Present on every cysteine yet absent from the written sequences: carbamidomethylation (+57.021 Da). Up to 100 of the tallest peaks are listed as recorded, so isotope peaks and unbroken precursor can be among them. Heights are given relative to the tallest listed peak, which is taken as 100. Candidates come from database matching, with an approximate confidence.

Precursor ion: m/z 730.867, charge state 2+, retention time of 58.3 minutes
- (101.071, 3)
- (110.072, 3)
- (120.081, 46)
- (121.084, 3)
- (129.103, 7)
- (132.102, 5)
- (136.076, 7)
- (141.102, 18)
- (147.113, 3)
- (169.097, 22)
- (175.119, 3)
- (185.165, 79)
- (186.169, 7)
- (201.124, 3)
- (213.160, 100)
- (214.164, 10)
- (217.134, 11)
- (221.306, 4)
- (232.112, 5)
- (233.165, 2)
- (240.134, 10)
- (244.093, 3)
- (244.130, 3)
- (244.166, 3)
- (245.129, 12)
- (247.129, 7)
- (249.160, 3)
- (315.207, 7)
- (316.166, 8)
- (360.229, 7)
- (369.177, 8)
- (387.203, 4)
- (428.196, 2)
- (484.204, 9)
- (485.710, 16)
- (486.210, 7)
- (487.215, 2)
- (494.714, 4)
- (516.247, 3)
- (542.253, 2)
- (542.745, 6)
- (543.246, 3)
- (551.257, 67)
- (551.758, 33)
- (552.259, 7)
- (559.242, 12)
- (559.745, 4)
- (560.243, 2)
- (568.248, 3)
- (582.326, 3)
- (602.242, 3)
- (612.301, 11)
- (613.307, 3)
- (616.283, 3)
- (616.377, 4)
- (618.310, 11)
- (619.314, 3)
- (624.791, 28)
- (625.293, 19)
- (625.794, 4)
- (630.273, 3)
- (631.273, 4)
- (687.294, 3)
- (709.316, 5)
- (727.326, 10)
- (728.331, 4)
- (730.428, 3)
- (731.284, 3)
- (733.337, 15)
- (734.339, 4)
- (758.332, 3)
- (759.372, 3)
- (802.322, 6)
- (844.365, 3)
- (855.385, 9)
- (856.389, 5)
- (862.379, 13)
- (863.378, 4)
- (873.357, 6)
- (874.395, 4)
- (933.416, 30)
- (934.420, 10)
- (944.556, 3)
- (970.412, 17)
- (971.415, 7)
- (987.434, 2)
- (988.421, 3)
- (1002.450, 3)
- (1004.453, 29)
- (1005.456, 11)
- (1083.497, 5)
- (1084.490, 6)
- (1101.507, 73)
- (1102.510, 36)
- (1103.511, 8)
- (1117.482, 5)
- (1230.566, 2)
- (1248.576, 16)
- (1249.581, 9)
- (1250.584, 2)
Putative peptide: VIFPAAEDKDQDL - firm
Matched intensity: 80%; Protein: Vigilin (HDLBP, Q00341)
Assignments:
213.160 b2
185.165 a2
1101.507 y10
551.257 y10++
120.081 imm(F)
1102.510 y10 iso1
551.758 y10++ iso1
933.416 y8
1004.453 y9
624.791 y11++
169.097 internal PA
625.293 y11++ iso1
141.102 internal PA-CO
1248.576 y11
733.337 y6
862.379 y7
245.129 internal FP
618.310 y5
1005.456 y9 iso1
217.134 internal FP-CO
612.301 internal PAAEDK
934.420 y8 iso1
240.134 internal PAA
214.164 b2 iso1
484.204 internal PAAED
1249.581 y11 iso1
1103.511 y10 iso2
316.166 internal FPA
369.177 internal PAAE
360.229 b3
247.129 y2
552.259 y10++ iso2
186.169 a2 iso1
542.745 y10-NH3++
1084.490 y10-NH3
1083.497 y10-H2O
132.102 y1
734.339 y6 iso1
863.378 y7 iso1
625.794 y11++ iso2
387.203 internal FPAA
844.365 y7-H2O
244.130 internal DK
543.246 y10-NH3++ iso1
121.084 imm(F) iso1
101.071 imm(Q)
619.314 y5 iso1
244.093 internal DQ
613.307 internal PAAEDK iso1
616.283 y11-NH3++
487.215 internal DKDQ
1250.584 y11 iso2
542.253 y10-H2O++
987.434 y9-NH3
1230.566 y11-H2O

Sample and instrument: The sample is from Homo sapiens. Sample conditions: material: bladder tissue; method: LC-MS/MS, Q Exactive HF. Dissociation method: HCD.